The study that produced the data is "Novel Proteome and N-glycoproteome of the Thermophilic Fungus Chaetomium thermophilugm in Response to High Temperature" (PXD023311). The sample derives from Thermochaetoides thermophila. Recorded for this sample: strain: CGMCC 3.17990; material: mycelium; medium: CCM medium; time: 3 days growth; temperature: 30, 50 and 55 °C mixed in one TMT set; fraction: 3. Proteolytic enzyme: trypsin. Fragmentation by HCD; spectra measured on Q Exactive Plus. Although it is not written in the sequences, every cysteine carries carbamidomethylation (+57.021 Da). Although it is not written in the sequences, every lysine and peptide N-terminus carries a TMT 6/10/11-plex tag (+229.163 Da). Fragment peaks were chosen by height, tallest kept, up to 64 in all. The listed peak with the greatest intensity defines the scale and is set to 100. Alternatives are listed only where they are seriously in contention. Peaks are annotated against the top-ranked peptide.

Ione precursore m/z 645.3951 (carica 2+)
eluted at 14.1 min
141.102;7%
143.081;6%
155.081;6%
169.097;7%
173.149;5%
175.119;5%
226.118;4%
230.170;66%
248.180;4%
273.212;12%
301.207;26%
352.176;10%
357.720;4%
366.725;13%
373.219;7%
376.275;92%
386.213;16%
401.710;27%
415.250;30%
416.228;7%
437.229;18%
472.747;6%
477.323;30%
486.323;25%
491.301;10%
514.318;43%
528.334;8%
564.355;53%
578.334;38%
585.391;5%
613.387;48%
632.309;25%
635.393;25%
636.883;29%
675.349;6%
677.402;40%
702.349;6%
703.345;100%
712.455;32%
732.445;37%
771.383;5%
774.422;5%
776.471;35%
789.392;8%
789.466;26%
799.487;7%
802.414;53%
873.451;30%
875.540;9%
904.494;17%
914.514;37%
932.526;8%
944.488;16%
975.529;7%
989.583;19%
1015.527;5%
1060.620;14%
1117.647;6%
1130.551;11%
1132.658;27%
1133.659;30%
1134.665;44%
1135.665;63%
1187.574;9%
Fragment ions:
m/z 376.275: y1 +K
m/z 491.301: y2 +D
m/z 578.334: y3 +S
m/z 677.402: y4 +V
m/z 776.471: y5 +V
m/z 875.540: y6 +V
m/z 989.583: y7 +N
m/z 301.207: b1 +A
m/z 415.250: b2 +N
m/z 514.318: b3 +V
m/z 613.387: b4 +V
m/z 712.455: b5 +V
m/z 799.487: b6 +S
m/z 914.514: b7 +D
m/z 273.212: a1
m/z 486.323: a3
m/z 585.391: a4
m/z 636.883: precursor-NH3²⁺
m/z 230.170: cleaved tag
Potential peptides:
#1 ANVVVSDK (confidence 0.99)
Theoretical neutral mass: 1288.7756 Da
Source protein: Adenylosuccinate lyase (CTHT_0024020, G0S543)
Location: 61-68
Organism: Chaetomium thermophilum
Measured neutral mass: 1288.776 Da